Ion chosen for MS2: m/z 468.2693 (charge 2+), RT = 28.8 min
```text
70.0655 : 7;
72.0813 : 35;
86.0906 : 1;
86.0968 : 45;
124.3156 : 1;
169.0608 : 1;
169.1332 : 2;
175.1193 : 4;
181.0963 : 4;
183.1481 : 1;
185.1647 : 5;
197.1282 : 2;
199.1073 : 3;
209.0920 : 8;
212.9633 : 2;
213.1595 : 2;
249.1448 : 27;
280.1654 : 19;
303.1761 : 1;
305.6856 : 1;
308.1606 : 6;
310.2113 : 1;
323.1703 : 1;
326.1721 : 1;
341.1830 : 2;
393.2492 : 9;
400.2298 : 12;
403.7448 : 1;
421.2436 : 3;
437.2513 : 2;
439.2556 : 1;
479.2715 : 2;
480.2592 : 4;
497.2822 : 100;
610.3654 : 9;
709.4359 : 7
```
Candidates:
- EPVLPPQR (confidence 0.99)
Elemental formula: C42H70N12O12
Monoisotopic mass: 934.5236 Da
Explained intensity: 87%
Backbone bonds with an ion: 7 of 7
Protein match: NADH dehydrogenase [ubiquinone] 1 beta subcomplex subunit 6 (NDUFB6, Q02367)
Location: 32-39
Taxon: Bos taurus
Neutral mass: 934.524 Da
Order not shown by the fragments: none
Assignments: 497.2822 is y(4); 86.0968 is immonium L/I; 72.0813 is immonium V; 249.1448 is y(4)^2+; 400.2298 is y(3); 610.3654 is y(5); 209.0920 is b(2)-H2O; 709.4359 is y(6); 70.0655 is immonium P; 308.1606 is b(3)-H2O; 185.1647 is VL-CO internal; 175.1193 is y(1); 480.2592 is y(4)-NH3; 199.1073 is a(2); 421.2436 is b(4)-H2O; 197.1282 is PV internal; 479.2715 is y(4)-H2O; 169.1332 is PV-CO internal; 213.1595 is VL internal; 326.1721 is b(3); 305.6856 is y(5)^2+; 403.7448 is y(7)^2+; 310.2113 is PVL internal; 303.1761 is y(2); 439.2556 is b(4); 323.1703 is PPQ internal

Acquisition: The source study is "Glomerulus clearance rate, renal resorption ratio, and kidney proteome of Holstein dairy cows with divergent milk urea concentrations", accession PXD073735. The material is from Bos taurus. The sample: strain: German Holstein; material: kidney cortex and medulla; medium: total mixed ration, 15% crude protein. Peptides were produced with trypsin as the protease. Analysis was carried out on Q Exactive HF.